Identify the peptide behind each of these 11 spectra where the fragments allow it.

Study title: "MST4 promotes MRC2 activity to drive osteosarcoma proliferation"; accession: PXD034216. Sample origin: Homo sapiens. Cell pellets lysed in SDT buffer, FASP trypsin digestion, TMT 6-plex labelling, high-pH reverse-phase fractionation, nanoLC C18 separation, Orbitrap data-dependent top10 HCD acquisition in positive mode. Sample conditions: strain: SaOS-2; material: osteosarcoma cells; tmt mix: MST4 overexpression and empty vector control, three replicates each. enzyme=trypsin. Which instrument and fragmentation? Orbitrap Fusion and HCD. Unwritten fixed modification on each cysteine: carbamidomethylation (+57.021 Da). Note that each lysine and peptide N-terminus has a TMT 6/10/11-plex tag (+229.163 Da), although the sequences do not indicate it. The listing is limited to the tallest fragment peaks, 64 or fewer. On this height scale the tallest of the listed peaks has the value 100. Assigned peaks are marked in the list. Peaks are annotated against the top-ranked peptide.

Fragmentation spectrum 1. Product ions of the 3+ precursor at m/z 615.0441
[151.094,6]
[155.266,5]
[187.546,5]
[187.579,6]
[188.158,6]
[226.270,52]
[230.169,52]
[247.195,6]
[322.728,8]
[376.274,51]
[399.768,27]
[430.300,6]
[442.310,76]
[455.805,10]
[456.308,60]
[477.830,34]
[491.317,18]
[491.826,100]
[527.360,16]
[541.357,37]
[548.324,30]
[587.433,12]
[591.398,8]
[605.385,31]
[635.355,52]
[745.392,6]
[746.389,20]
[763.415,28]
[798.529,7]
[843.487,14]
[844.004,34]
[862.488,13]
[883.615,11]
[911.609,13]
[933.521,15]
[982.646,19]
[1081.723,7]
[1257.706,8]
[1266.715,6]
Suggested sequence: none found

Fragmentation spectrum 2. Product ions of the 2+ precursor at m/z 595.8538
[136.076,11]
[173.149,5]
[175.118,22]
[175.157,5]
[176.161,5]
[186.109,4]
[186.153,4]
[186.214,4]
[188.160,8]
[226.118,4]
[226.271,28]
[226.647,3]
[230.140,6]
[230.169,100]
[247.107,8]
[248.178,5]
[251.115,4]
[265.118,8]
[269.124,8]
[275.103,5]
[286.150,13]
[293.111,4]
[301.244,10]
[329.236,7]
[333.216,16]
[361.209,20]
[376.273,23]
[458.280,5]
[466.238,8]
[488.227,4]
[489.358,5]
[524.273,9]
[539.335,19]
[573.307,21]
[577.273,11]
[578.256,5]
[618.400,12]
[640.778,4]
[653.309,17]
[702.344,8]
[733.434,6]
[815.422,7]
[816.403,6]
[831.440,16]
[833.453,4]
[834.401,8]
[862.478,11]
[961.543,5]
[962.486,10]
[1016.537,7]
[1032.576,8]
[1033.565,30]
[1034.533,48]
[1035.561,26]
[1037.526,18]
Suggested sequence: none found

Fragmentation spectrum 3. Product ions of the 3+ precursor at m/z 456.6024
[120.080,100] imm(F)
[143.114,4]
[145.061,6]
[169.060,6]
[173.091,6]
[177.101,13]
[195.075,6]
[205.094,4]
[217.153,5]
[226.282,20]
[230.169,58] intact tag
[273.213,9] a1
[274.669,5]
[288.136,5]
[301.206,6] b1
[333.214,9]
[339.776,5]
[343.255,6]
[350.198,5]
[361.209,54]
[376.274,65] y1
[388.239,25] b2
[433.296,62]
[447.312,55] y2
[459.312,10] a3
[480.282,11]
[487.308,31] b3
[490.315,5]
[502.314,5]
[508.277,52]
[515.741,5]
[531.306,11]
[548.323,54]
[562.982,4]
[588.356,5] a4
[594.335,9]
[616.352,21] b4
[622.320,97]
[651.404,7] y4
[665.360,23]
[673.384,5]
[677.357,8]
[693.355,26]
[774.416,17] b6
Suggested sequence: ASVETGFAK, 98%

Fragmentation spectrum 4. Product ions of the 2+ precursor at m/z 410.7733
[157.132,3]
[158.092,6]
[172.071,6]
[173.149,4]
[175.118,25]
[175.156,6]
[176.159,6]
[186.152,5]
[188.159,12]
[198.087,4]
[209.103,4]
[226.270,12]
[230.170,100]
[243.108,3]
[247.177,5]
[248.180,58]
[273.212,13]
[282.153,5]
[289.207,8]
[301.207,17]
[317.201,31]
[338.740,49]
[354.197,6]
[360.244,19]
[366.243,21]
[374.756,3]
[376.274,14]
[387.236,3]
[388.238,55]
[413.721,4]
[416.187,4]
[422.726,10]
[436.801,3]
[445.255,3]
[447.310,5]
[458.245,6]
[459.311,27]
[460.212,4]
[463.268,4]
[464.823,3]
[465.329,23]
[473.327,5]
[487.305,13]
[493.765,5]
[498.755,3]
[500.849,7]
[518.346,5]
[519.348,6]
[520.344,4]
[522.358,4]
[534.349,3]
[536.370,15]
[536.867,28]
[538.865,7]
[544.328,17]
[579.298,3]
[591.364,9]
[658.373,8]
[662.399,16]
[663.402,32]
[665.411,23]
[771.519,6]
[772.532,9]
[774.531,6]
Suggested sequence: unassigned

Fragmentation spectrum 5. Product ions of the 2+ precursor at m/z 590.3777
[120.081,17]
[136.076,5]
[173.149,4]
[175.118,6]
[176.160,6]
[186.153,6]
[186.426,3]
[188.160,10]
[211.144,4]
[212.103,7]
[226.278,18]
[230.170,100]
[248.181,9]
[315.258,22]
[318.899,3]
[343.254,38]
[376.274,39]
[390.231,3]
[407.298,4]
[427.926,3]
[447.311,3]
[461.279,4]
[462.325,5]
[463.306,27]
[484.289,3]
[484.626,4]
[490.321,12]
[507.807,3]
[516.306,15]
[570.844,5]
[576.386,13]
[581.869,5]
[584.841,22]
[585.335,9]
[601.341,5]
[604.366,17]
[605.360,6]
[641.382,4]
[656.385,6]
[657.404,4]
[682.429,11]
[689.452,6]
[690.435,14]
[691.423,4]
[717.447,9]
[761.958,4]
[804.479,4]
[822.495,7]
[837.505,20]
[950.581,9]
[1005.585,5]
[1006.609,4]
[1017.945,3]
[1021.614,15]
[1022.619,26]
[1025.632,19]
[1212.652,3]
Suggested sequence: no peptide assigned

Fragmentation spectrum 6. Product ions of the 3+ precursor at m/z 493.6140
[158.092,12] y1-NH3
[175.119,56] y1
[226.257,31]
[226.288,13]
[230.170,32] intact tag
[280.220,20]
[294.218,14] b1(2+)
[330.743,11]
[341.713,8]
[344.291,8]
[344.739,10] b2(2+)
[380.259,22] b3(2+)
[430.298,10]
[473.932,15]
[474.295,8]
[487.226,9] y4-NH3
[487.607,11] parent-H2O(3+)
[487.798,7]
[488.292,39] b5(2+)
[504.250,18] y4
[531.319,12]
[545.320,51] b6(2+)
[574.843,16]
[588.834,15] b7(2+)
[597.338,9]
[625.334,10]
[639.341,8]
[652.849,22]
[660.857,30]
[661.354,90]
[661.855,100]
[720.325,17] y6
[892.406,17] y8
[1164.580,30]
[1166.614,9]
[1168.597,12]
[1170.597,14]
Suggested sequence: KTASENSQR, 90%

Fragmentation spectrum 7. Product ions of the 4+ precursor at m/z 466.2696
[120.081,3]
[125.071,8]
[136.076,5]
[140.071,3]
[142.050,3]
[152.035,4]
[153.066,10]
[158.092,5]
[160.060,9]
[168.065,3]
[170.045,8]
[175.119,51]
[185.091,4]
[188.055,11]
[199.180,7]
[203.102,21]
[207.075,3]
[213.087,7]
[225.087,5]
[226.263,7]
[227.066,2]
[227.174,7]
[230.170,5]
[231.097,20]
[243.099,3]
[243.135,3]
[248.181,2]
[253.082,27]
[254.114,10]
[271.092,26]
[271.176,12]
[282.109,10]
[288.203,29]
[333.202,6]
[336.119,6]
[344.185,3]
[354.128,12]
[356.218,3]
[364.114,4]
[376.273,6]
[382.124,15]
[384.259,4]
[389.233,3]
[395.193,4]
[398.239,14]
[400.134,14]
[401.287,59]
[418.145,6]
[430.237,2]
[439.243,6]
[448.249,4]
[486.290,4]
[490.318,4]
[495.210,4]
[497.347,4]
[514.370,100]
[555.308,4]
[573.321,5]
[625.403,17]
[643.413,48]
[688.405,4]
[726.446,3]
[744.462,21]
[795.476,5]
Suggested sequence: no peptide assigned

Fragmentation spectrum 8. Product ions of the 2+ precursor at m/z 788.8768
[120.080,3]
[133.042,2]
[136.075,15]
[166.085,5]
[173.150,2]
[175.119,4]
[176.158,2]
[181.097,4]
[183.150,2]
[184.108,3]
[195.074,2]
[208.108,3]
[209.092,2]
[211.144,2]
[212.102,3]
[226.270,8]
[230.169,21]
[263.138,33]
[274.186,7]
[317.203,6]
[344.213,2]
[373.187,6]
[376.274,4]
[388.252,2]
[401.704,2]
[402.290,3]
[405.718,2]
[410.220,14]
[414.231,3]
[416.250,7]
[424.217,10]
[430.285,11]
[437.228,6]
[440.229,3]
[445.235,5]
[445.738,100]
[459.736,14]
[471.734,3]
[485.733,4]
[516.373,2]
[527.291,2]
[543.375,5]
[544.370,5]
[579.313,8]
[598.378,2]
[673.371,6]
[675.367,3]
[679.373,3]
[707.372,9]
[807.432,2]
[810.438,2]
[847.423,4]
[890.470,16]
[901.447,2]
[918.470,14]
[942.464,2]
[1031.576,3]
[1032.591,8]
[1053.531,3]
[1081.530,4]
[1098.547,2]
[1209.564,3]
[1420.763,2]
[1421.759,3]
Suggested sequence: no reliable match

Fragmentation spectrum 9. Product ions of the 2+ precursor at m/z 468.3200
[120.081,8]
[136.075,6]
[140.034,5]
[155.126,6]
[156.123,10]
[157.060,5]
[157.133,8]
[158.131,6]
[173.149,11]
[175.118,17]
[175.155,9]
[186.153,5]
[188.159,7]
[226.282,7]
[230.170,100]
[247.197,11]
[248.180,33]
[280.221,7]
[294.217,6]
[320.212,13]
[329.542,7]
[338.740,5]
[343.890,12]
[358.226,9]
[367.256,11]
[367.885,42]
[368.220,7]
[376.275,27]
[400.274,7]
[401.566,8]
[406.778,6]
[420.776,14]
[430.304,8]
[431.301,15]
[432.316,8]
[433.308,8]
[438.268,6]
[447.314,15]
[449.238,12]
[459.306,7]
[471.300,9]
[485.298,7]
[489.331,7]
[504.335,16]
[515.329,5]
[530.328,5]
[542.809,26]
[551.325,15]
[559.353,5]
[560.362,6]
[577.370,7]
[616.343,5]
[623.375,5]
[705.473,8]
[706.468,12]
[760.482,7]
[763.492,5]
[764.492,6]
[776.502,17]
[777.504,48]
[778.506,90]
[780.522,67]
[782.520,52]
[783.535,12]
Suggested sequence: no confident match

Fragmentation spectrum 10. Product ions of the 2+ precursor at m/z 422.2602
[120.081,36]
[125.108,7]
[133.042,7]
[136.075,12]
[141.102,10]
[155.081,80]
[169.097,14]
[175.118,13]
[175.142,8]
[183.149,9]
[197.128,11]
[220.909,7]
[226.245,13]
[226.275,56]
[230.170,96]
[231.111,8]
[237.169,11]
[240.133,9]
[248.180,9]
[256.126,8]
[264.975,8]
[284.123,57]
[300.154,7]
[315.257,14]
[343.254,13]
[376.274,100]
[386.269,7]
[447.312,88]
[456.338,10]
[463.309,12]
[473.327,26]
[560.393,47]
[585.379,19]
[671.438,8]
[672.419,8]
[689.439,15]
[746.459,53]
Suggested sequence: not identified

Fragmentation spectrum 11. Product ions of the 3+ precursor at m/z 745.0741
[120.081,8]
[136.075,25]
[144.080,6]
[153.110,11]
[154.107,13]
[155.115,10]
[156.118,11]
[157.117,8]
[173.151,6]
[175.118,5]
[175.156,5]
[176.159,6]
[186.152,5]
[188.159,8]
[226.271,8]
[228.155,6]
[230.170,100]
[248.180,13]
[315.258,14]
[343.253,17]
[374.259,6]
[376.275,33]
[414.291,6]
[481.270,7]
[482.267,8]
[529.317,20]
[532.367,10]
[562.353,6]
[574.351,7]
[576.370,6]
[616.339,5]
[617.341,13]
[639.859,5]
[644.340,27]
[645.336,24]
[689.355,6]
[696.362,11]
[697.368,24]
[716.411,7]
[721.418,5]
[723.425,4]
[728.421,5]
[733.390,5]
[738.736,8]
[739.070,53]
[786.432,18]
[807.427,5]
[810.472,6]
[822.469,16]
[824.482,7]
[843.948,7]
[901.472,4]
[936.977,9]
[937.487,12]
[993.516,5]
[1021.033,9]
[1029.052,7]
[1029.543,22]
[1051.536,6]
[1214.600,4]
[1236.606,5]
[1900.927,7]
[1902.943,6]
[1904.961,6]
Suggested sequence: no confident match